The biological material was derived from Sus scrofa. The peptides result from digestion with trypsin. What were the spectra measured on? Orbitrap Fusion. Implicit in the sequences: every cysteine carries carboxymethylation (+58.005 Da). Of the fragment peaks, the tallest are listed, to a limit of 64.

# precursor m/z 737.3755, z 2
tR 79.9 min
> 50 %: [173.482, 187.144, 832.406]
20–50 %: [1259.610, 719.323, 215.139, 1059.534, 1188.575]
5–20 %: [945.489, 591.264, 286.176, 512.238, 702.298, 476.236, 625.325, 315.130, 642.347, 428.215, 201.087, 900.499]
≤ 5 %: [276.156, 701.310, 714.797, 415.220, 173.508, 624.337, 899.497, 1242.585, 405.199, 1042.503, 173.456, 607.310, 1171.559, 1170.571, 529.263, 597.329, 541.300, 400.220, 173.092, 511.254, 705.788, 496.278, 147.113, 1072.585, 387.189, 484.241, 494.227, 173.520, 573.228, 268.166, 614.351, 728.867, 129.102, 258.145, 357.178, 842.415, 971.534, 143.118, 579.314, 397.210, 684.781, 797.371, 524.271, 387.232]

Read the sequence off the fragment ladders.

The precursor's neutral mass is 1472.736 Da, given m/z 737.3755 and charge 2+.

The y series goes from the C-terminus, and its starting value is water plus a proton (19.018):
y1 147.113: +128.095 = K
y2 276.156: +129.043 = E
y3 405.199: +129.043 = E
y4 476.236: +71.037 = A
y5 591.264: +115.028 = D
y6 719.323: +128.059 = Q
y7 832.406: +113.083 = L/I
y8 945.489: +113.083 = L/I
y9 1059.534: +114.045 = N
y10 1188.575: +129.041 = E
y11 1259.610: +71.035 = A
Whole peptide (MH+) minus the last y ion: 214.13 = a gap, perhaps L/I + T

b ladder, starting at 1.007 for a proton, read from the N-terminus:
b2 215.139: +214.132 = a gap, perhaps L/I + T
b3 286.176: +71.037 = A
b4 415.220: +129.044 = E
b5 529.263: +114.043 = N
b6 642.347: +113.084 = L/I

These singly charged ions give only part of the sequence: [214.132 Da]AENLLQDAEEK. I and L are not distinguished.

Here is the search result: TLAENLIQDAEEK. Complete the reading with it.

The gap of 214.132 is TL, calculated 214.132.
Its calculated mass is 1472.736 Da, and the precursor gives 1472.736.

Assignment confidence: confident
Peak identities:
y1-H2O	129.102
y1	147.113
int. AE-CO	173.092
a2	187.144
int. AE	201.087
b2	215.139
y2-H2O	258.145
b3-H2O	268.166
y2	276.156
b3	286.176
int. AEN	315.130
int. ENL	357.178
y3-H2O	387.189
b4-H2O	397.210
y3	405.199
b4	415.220
int. LAEN	428.215
y4	476.236
b5-H2O	511.254
b5-NH3	512.238
b5	529.263
y5	591.264
a6	614.351
b6-H2O	624.337
b6-NH3	625.325
b6	642.347
y6-H2O	701.310
y6-NH3	702.298
y6	719.323
precursor-NH3++	728.867
y7	832.406
y8	945.489
y9-NH3	1042.503
y9	1059.534
y10-H2O	1170.571
y10-NH3	1171.559
y10	1188.575
y11-NH3	1242.585
y11	1259.610